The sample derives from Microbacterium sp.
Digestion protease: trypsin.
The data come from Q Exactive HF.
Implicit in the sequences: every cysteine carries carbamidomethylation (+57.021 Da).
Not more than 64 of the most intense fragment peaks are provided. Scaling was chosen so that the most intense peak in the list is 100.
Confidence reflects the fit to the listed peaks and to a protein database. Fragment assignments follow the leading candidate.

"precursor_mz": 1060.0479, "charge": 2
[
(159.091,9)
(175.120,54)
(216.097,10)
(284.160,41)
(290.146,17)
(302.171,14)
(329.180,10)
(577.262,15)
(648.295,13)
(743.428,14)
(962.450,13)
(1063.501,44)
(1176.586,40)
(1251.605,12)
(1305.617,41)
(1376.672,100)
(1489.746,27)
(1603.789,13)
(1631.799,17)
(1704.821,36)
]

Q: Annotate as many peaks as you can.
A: 175.12 is y1 +R; 290.15 is y2 +D; 577.26 is y5 +TAD; 648.30 is y6 +A; 962.45 is y9 +TNV; 1063.50 is y10 +T; 1176.59 is y11 +L; 1305.62 is y12 +E; 1376.67 is y13 +A; 1489.75 is y14 +I; 1603.79 is y15 +N; 1704.82 is y16 +T; 302.17 is b3 +STL; 743.43 is b7; 284.16 is b3-H2O; 216.10 is internal-TN; 329.18 is internal-ITN

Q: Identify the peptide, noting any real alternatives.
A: STLITNIAELTTNVATADDR - 0.99

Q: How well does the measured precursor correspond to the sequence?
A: Theoretical m/z 1060.0475; mass error +0.4 ppm.